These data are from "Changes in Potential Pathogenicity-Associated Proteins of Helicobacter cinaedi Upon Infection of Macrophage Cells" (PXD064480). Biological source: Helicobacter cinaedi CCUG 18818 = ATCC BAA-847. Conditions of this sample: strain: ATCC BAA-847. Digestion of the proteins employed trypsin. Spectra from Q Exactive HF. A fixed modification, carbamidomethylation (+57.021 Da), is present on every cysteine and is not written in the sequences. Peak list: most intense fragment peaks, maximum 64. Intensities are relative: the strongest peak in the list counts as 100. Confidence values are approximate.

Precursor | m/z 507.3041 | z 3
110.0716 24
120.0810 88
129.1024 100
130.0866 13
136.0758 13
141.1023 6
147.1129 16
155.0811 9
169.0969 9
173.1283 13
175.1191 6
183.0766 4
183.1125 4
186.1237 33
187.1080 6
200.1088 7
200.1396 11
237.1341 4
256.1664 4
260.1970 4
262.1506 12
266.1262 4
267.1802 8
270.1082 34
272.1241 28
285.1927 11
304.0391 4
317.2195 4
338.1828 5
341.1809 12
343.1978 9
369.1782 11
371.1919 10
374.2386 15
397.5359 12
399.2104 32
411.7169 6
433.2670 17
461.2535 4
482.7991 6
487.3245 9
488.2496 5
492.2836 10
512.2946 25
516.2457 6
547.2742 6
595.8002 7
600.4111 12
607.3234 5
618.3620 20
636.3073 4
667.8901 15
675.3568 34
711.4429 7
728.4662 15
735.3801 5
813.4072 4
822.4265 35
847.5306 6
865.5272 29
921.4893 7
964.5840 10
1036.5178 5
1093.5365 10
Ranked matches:
1) GKVGDVVHQLIGGLK (confidence 99%)
PTMs: none; Molecular formula: C68H118N20O19; Calculated monoisotopic mass: 1518.8882 Da; Precursor mass error: +1.5 ppm; Matched intensity: 45%; Cleavages seen: 11 of 14; Protein: Inosine-5'-monophosphate dehydrogenase (guaB, A0AAI8ML05); Location: 420-434; Species: Helicobacter cinaedi; Neutral mass: 1518.890 Da; Residues the ladder does not order: G1-K2, G4-V6
Peaks accounted for:
110.07  immonium H
129.10  y1-H2O+
130.09  y1-NH3+
147.11  y1+
169.10  b2-NH3+
186.12  b2+
260.20  y2+
267.18  b3-H2O+
272.12  int VGD
285.19  b3+
317.22  y3+
371.19  int VGDV
374.24  y4+
433.27  y8++
482.80  y9++
487.32  y5+
600.41  y6+
618.36  y12++
667.89  y13++
711.44  y7-NH3+
728.47  y7+
865.53  y8+
964.58  y9+